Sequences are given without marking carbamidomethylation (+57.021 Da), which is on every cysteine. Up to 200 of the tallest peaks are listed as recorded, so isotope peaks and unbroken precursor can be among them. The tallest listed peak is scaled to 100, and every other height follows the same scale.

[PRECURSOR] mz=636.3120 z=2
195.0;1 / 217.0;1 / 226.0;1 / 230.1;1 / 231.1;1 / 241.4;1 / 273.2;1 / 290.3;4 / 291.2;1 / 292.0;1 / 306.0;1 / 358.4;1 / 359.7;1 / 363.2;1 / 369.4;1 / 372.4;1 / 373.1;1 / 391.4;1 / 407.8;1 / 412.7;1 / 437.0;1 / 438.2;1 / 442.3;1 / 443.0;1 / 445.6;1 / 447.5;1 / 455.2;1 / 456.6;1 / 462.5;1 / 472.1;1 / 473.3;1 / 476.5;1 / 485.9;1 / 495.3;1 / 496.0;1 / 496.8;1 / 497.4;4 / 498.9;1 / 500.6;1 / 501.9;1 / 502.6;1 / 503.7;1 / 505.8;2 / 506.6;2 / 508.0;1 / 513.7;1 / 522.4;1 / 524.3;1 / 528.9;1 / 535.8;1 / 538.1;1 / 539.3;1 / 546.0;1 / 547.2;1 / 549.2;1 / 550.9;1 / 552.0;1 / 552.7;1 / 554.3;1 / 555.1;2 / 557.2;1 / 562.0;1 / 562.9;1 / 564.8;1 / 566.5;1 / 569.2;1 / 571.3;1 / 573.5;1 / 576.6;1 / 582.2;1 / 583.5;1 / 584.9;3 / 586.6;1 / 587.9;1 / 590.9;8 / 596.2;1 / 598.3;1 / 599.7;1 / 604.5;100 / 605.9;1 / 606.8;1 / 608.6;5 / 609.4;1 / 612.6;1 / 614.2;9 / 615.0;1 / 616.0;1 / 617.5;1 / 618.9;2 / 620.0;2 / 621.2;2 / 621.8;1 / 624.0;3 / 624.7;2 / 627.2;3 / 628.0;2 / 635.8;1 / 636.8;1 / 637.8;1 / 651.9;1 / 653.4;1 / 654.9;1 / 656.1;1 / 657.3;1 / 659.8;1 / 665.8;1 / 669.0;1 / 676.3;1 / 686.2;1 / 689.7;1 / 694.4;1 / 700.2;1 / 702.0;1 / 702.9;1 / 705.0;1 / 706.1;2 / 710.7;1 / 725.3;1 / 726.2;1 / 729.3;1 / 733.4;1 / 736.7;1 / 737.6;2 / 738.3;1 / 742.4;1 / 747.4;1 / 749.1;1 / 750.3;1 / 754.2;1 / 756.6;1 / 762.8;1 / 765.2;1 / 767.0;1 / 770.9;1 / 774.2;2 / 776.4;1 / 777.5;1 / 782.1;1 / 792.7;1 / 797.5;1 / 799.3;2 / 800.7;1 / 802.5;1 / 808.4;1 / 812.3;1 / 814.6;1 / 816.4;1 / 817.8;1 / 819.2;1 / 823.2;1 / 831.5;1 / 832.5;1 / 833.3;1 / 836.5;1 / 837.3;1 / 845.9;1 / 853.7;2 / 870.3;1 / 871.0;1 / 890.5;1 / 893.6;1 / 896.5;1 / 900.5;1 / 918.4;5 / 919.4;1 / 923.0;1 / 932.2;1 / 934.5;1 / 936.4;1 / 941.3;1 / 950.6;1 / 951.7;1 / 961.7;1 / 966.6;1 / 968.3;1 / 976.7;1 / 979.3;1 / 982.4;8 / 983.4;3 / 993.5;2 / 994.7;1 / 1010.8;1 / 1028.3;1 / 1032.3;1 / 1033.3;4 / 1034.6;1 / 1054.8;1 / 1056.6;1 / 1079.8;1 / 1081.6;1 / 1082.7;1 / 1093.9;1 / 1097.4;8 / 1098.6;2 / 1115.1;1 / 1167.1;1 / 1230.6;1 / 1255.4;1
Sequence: M(ox)NPPLRGAEDR
How sure: 90%
Competing matches: nothing close
PTMs: oxidation on M1
Chemical formula: C51H86N18O18S
Precursor error: +0.5 ppm
Bonds covered: 4 of 10
Source protein: Dihydroorotase (pyrC, A0A2T5IL28)
Residues: 278-288
Protein's organism: Trichococcus patagoniensis
Stretches of unproven order: M1-N2, P3-A8
Peak assignments: 290.3 (y2) | 505.8 (y9(2+)) | 627.2 (parent-H2O(2+)) | 799.3 (y7-NH3) | 853.7 (b8) | 982.4 (b9) | 983.4 (b9 isotope) | 993.5 (y9-NH3) | 994.7 (y9-NH3 isotope) | 1097.4 (b10)

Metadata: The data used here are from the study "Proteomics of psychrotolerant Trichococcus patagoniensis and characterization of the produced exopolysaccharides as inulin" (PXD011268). Material from Trichococcus patagoniensis was analysed. The sample was digested using trypsin. For these measurements the instrument was LTQ Orbitrap and fragmentation was done by CID. MS2 resolution: low (0.5 m/z tolerance).